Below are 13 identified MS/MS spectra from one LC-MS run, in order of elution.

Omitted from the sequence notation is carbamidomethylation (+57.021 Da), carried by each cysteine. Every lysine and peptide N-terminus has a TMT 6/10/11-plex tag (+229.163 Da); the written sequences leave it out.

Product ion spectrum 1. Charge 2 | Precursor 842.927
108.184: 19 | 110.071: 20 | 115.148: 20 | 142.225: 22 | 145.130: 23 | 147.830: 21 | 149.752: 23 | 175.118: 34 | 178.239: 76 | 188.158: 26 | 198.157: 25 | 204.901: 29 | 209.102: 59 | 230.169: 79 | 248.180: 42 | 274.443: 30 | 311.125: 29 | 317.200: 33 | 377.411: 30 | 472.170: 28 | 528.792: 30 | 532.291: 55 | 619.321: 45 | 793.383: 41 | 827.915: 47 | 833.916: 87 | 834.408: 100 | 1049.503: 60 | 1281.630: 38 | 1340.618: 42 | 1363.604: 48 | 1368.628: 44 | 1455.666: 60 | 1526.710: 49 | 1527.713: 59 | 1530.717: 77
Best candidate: SSQSSSQQFSGIGR
Probability correct: 0.99
Bonds covered: 7 of 13
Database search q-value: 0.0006
Source protein: RNA helicase (DDX17, A0ABI7YED6)
Neutral mass: 1683.839 Da
Labelled peaks:
y1 175.12
whole tag 230.17
b1 317.20
b3 532.29
b4 619.32
b6 793.38
prec-H2O(2+) 833.92
prec-NH3(2+) 834.41
b8 1049.50
b11 1340.62
y13 1368.63

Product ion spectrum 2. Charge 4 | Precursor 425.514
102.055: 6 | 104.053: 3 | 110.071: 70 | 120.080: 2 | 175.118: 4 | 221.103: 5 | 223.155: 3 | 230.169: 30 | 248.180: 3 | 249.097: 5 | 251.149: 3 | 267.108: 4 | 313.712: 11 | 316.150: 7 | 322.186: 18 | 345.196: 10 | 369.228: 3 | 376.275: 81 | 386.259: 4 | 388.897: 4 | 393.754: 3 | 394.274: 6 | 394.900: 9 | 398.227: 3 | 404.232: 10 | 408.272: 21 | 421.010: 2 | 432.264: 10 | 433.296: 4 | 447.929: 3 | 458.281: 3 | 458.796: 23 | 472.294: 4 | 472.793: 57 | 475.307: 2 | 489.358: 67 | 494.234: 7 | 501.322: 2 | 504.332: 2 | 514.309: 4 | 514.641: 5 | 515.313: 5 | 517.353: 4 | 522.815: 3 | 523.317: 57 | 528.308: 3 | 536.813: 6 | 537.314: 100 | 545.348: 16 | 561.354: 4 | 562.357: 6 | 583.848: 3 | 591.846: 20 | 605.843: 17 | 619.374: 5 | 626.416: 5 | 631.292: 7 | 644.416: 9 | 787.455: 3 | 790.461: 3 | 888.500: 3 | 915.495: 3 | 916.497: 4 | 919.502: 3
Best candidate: DLKEEHLK
Probability correct: 0.99
Bonds covered: 7 of 7
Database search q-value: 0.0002
Source protein: 3-ketoacyl-[acyl-carrier-protein] reductase beta subunit (CBR4, A0ABI7WR61)
Neutral mass: 1698.027 Da
Labelled peaks:
imm(E) 102.06
imm(H) 110.07
int(HL-CO) 223.16
whole tag 230.17
int(EH-H2O) 249.10
int(HL) 251.15
int(EH) 267.11
y3(2+) 313.71
b1 345.20
y4-H2O(2+) 369.23
y1 376.28
b6(3+) 404.23
b3(2+) 408.27
prec-H2O(4+) 421.01
b2 458.28
b4(2+) 472.79
y2 489.36
b5-H2O(2+) 528.31
b5(2+) 537.31
b6(2+) 605.84
y3 626.42
Probably mixed in: TTLVHGDFR/3 at m/z 425.57, with y1 175.12, y2 322.19, b2 432.26, y4 494.23, b3 545.35, y5 631.29, b4 644.42

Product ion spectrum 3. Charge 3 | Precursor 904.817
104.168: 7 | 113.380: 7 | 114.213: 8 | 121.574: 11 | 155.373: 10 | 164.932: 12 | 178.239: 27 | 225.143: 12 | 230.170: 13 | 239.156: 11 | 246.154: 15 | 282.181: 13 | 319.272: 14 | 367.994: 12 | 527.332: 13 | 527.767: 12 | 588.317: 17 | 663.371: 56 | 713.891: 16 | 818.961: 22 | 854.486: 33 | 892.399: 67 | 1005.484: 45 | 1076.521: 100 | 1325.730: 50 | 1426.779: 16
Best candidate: TQESCGIAPLTPSQSPKPEAR
Probability correct: 0.90
Bonds covered: 7 of 20
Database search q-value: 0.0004
Source protein: Heat shock protein family A (Hsp70) member 12B (HSPA12B, A0ABI8AJT4)
Neutral mass: 2711.429 Da
Labelled peaks:
whole tag 230.17
y2 246.15
int(IAP) 282.18
b3 588.32
y10(2+) 663.37
y11(2+) 713.89
y13(2+) 818.96
y14(2+) 854.49
b6 892.40
b7 1005.48
b8 1076.52
y10 1325.73
y11 1426.78

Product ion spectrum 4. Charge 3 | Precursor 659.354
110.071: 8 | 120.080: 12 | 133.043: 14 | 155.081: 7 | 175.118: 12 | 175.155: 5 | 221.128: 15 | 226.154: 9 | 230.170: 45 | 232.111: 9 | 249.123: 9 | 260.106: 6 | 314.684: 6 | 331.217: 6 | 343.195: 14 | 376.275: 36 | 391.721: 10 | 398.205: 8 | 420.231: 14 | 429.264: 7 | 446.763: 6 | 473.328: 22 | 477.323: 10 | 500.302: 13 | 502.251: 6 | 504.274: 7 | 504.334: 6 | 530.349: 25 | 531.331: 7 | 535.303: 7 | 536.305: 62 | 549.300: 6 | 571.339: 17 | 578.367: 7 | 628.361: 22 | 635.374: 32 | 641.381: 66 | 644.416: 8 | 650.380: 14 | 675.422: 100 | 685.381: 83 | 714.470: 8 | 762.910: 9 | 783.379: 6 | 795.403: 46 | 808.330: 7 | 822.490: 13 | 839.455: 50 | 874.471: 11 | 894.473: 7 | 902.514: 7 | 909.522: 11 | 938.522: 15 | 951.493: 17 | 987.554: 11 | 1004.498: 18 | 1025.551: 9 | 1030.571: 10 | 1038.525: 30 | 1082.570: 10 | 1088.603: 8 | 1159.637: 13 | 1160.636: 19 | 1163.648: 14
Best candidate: AGAAAGGPGVSGVCVCK
Probability correct: 0.99
Bonds covered: 13 of 16
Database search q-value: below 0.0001
Source protein: Insulin like growth factor binding protein 7 (IGFBP7, A0ABI7VZ35)
Neutral mass: 1975.040 Da
Labelled peaks:
imm(C(cam)) 133.04
int(GP) 155.08
whole tag 230.17
int(VC-CO) 232.11
int(VC) 260.11
int(VSGV) 343.20
y1 376.28
y4(2+) 398.21
b3 429.26
b4 500.30
y2 536.31
b5 571.34
b6 628.36
y3 635.37
b7 685.38
y4 795.40
b9 839.46
y5 894.47
b10 938.52
y6 951.49
b11 1025.55
y7 1038.53
b12 1082.57

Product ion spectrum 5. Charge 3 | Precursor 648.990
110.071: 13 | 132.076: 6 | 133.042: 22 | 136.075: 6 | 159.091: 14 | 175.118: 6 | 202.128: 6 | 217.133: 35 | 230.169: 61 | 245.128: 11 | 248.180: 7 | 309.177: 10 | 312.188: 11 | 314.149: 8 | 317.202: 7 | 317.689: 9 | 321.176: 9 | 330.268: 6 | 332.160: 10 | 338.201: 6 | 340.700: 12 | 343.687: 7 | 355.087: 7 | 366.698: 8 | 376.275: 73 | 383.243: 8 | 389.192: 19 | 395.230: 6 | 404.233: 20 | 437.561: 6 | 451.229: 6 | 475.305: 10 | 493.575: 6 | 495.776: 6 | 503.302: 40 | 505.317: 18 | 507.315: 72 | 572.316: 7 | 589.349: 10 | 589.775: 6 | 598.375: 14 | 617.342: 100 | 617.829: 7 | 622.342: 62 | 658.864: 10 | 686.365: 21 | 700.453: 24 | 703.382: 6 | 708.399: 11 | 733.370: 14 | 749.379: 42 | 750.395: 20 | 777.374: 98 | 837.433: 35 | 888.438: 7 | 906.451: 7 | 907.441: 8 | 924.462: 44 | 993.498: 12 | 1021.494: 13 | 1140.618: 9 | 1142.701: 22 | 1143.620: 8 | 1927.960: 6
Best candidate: SSVNCPFSSQDMK
Probability correct: 0.99
Bonds covered: 11 of 12
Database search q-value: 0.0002
Source protein: RNA helicase (DHX9, A0ABI7WE28)
Neutral mass: 1943.948 Da
Labelled peaks:
imm(C(cam)) 133.04
int(PF-CO) 217.13
whole tag 230.17
int(PF) 245.13
int(PFS-H2O) 314.15
b1 317.20
int(PFS) 332.16
y4-H2O(2+) 366.70
y1 376.28
b2 404.23
a3 475.31
b3 503.30
y2 507.32
a4 589.35
b4 617.34
y3 622.34
y4-NH3 733.37
a5 749.38
y4 750.40
b5 777.37
y5 837.43
y6-H2O 906.45
y6-NH3 907.44
y6 924.46
a7 993.50
b7 1021.49

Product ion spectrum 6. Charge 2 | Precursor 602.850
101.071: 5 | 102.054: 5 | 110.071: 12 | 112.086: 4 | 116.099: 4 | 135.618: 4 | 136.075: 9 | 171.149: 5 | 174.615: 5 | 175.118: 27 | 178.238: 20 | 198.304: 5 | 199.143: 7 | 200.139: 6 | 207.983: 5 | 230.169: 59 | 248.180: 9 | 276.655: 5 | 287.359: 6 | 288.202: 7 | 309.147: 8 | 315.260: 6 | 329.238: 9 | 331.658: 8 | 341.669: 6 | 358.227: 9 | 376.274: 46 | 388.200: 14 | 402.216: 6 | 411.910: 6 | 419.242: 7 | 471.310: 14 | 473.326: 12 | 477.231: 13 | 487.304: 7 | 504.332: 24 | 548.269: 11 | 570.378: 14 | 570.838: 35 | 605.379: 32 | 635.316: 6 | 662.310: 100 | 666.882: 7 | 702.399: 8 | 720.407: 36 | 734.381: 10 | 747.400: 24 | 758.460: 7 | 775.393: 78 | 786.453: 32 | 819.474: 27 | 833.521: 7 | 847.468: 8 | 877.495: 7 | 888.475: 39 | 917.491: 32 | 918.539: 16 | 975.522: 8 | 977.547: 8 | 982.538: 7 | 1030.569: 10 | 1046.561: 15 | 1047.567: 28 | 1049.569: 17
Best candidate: QIVSEMLR
Probability correct: 0.99
Bonds covered: 6 of 7
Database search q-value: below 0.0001
Source protein: AP-2 complex subunit alpha (AP2A1, A0ABI7ZEH1)
Neutral mass: 1203.685 Da
Labelled peaks:
imm(Q) 101.07
imm(E) 102.05
imm(R-NH3) 112.09
y1 175.12
whole tag 230.17
y2 288.20
b1 358.23
y3-NH3 402.22
y3 419.24
b2 471.31
b3 570.38
y5 635.32
y6 734.38
a5 758.46
b5 786.45
y7 847.47
b6 917.49
b7 1030.57

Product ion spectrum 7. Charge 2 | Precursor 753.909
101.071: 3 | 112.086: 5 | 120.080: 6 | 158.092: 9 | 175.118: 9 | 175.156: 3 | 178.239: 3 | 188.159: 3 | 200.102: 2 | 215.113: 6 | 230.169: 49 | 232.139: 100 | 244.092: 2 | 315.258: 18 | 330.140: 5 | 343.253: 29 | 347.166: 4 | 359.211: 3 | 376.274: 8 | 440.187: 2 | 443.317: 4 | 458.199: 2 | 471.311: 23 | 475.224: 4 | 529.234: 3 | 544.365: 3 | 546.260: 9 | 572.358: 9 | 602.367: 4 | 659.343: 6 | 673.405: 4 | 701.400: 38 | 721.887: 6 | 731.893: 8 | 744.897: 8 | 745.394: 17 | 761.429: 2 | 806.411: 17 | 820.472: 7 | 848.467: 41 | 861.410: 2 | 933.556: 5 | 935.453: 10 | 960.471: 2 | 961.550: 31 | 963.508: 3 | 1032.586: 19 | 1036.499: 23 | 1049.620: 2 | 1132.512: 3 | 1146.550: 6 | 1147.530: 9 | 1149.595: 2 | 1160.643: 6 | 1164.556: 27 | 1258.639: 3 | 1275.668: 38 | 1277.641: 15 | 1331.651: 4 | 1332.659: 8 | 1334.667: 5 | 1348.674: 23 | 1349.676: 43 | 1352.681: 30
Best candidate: LQTEFLAQDGR
Probability correct: 0.99
Bonds covered: 10 of 10
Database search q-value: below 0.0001
Source protein: D-aspartate oxidase (DDO, A0ABI7VYI5)
Neutral mass: 1505.803 Da
Labelled peaks:
imm(Q) 101.07
imm(R-NH3) 112.09
imm(F) 120.08
y1-NH3 158.09
y1 175.12
int(AQ) 200.10
y2-NH3 215.11
whole tag 230.17
y2 232.14
int(QD) 244.09
a1 315.26
y3-NH3 330.14
b1 343.25
y3 347.17
a2 443.32
y4-NH3 458.20
b2 471.31
y4 475.22
y5-NH3 529.23
a3 544.37
y5 546.26
b3 572.36
y6 659.34
a4 673.41
b4 701.40
prec-H2O(2+) 744.90
prec-NH3(2+) 745.39
y7 806.41
a5 820.47
b5 848.47
a6 933.56
y8 935.45
b6 961.55
b7 1032.59
y9 1036.50
y10-H2O 1146.55
y10-NH3 1147.53
b8 1160.64
y10 1164.56
b9-NH3 1258.64
b9 1275.67

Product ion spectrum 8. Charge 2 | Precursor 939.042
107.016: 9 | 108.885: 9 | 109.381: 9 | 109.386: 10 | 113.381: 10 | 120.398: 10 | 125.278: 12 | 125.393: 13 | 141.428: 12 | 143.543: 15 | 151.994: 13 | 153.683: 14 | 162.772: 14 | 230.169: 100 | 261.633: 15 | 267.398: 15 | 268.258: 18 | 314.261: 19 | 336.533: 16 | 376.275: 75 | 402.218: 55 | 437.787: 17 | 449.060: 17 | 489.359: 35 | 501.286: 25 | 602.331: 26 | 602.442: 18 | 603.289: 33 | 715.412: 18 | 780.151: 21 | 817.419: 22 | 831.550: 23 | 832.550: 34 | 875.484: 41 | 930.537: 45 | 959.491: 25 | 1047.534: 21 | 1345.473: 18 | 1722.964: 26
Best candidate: GGSGDTLAATQSLLK
Probability correct: 0.90
Not ruled out: GDVTITNDGATILK at M+1, probability 0.05
Bonds covered: 6 of 14
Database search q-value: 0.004
Source protein: Spectrin alpha, erythrocytic 1 (SPTA1, A0ABI7X200)
Neutral mass: 1876.069 Da
Labelled peaks, taking the likeliest candidate:
whole tag 230.17
y1 376.28
y2 489.36
y3 602.44
b5 603.29
y12-NH3(2+) 715.41
b7 817.42
prec-NH3(2+) 930.54
b9 959.49

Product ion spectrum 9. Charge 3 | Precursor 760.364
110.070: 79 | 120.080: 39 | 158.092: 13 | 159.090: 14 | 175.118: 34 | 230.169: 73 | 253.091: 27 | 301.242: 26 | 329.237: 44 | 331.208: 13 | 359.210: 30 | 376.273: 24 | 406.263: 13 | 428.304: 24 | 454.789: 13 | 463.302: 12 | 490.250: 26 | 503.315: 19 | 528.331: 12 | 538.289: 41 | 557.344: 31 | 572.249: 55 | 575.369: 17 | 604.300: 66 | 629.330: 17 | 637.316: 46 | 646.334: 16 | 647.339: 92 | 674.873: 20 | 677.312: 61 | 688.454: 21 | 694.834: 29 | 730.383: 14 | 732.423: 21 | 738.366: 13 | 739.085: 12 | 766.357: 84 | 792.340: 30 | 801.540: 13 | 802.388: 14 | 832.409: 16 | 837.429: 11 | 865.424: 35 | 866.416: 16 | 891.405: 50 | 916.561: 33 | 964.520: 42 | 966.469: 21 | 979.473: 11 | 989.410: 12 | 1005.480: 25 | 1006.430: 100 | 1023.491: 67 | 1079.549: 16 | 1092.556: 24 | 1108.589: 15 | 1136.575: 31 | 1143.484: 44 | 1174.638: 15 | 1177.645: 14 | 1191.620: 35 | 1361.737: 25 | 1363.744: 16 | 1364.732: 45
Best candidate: EMFEVTGLHDVDQGWMR
Probability correct: 0.99
Bonds covered: 13 of 16
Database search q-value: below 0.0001
Neutral mass: 2278.070 Da
Labelled peaks:
imm(H) 110.07
imm(F) 120.08
y1-NH3 158.09
imm(W) 159.09
y1 175.12
whole tag 230.17
int(HD) 253.09
b1 359.21
b2 490.25
y9(2+) 572.25
b3 637.32
y5 677.31
b10(2+) 694.83
a4 738.37
b4 766.36
y6 792.34
a5 837.43
b5 865.42
y7 891.41
b6 966.47
y8-NH3 989.41
b7-H2O 1005.48
y8 1006.43
b7 1023.49
b8 1136.58
y9 1143.48

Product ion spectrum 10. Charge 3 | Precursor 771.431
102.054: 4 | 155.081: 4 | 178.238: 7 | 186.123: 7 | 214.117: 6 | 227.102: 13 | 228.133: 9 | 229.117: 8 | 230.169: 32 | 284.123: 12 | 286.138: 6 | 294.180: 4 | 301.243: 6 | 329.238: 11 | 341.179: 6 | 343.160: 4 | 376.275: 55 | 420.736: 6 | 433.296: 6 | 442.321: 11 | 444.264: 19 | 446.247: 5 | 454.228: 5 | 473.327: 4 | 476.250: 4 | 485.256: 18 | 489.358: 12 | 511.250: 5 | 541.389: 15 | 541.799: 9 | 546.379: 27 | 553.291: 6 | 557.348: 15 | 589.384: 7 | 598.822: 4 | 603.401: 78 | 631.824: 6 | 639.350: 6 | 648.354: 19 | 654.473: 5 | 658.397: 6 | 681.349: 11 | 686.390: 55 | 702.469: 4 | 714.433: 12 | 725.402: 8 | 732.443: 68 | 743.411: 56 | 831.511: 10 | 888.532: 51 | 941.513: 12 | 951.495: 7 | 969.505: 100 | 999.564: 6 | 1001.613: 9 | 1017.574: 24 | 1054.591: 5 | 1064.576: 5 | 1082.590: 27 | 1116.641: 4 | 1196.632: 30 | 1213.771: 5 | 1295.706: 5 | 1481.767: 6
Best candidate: VDIEGPEINVEGVEGGLK
Probability correct: 0.99
Bonds covered: 16 of 17
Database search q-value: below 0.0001
Source protein: AHNAK nucleoprotein (AHNAK, A0ABI8ARF9)
Neutral mass: 2311.271 Da
Labelled peaks:
imm(E) 102.05
int(GP) 155.08
int(NV-CO) 186.12
int(NV) 214.12
int(PE) 227.10
int(IN) 228.13
int(DI) 229.12
whole tag 230.17
int(EGP) 284.12
int(VEG) 286.14
a1 301.24
b1 329.24
int(NVE) 343.16
y1 376.28
b2 444.26
int(PEIN) 454.23
y2 489.36
y3 546.38
b3 557.35
y4 603.40
a4 658.40
b4 686.39
y5-H2O 714.43
b5-H2O 725.40
y5 732.44
b5 743.41
y6 831.51
y7 888.53
a7 941.51
b7-H2O 951.50
b7 969.51
y8-H2O 999.56
y8 1017.57
a8 1054.59
b8-H2O 1064.58
b8 1082.59
y9 1116.64
b9 1196.63
b10 1295.71
b12 1481.77

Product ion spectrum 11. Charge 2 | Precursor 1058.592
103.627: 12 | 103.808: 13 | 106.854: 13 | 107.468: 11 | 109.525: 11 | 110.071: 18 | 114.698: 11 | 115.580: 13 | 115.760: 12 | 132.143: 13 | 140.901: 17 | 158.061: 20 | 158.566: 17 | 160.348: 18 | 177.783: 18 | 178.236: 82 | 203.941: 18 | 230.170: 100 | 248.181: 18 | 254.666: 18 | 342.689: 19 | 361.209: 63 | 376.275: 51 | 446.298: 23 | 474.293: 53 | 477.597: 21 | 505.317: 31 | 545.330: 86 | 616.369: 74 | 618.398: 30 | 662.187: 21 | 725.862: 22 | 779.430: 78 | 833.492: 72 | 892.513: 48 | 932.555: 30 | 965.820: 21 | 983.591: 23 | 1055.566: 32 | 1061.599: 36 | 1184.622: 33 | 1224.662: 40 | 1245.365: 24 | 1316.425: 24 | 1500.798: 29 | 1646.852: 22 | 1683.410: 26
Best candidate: MLAAYLYEVSQLEK
Probability correct: 0.99
Bonds covered: 12 of 13
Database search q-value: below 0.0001
Source protein: Cytosolic non-specific dipeptidase (CNDP2, A0ABI7X4T6)
Neutral mass: 2115.169 Da
Labelled peaks:
whole tag 230.17
b1 361.21
y1 376.28
a2 446.30
b2 474.29
y2 505.32
b3 545.33
b4 616.37
y3 618.40
b5 779.43
y5 833.49
b6 892.51
y6 932.56
b7 1055.57
y7 1061.60
b8 1184.62
y8 1224.66
y10 1500.80

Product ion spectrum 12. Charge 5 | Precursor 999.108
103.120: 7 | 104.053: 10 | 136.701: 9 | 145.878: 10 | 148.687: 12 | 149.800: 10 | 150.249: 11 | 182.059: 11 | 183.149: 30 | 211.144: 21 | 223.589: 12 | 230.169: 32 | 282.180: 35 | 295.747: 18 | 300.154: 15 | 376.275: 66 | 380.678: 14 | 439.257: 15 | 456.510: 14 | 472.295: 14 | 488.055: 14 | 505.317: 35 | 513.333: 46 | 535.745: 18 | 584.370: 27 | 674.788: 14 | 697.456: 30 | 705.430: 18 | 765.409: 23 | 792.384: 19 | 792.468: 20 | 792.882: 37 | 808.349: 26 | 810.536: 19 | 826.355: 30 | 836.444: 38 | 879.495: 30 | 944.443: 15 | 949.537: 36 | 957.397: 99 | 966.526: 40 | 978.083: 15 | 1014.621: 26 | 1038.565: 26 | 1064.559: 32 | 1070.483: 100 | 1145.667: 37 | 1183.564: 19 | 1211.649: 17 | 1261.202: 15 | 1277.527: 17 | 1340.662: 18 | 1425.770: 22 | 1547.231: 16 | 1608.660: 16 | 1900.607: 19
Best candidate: DYCGTMIIEGEEAPIAYTLDDTKPDGNYAAIMGFILAHK
Probability correct: 0.90
Bonds covered: 11 of 38
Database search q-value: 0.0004
Source protein: Amine oxidase (MAOB, A0ABI7VS46)
Neutral mass: 4990.504 Da
Labelled peaks:
imm(M) 104.05
whole tag 230.17
int(API) 282.18
int(IEG) 300.15
y1 376.28
y2 513.33
y3 584.37
y4 697.46
b5-H2O 808.35
y5 810.54
b5 826.36
b6 957.40
y7 1014.62
b7 1070.48
y8 1145.67
b8 1183.56

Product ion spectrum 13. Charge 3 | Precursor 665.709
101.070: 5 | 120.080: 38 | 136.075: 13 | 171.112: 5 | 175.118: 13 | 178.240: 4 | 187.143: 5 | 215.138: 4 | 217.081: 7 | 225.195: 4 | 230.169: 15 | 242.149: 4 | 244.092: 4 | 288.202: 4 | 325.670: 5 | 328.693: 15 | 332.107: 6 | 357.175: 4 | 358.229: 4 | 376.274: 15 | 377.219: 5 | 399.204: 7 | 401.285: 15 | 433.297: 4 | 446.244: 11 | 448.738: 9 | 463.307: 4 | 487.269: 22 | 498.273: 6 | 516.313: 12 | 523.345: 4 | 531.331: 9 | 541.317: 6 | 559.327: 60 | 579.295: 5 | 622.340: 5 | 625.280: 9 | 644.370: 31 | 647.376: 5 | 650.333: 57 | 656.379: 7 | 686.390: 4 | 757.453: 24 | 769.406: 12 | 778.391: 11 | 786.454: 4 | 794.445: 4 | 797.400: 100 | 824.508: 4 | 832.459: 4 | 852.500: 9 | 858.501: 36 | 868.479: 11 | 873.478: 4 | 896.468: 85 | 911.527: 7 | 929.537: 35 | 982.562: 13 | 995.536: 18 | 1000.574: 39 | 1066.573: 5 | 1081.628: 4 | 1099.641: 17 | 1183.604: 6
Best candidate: QEYFVVAATLQDIIR
Probability correct: 0.99
Bonds covered: 14 of 14
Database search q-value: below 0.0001
Neutral mass: 1994.105 Da
Labelled peaks:
imm(Q) 101.07
imm(F) 120.08
imm(Y) 136.08
int(VA) 171.11
y1 175.12
int(TL-CO) 187.14
int(TL) 215.14
whole tag 230.17
int(LQ) 242.15
int(QD) 244.09
y2 288.20
int(LQD) 357.18
b1 358.23
y3 401.29
b2 487.27
y4 516.31
y10-H2O(2+) 541.32
a3 622.34
y5 644.37
b3 650.33
y6 757.45
a4 769.41
b4 797.40
y7 858.50
a5 868.48
b5 896.47
y8-H2O 911.53
y8 929.54
y9-H2O 982.56
b6 995.54
y9 1000.57
b7 1066.57
y10-H2O 1081.63
y10 1099.64

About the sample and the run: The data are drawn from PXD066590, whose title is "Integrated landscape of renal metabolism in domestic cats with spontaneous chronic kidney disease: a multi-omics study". Taxon: Felis catus. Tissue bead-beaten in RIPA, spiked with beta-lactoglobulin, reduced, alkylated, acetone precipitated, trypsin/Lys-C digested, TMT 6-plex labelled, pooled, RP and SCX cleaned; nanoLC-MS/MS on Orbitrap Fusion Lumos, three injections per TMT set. Experimental condition: material: kidney cortex. For digestion, trypsin was used. The measurements were made on Orbitrap Fusion Lumos.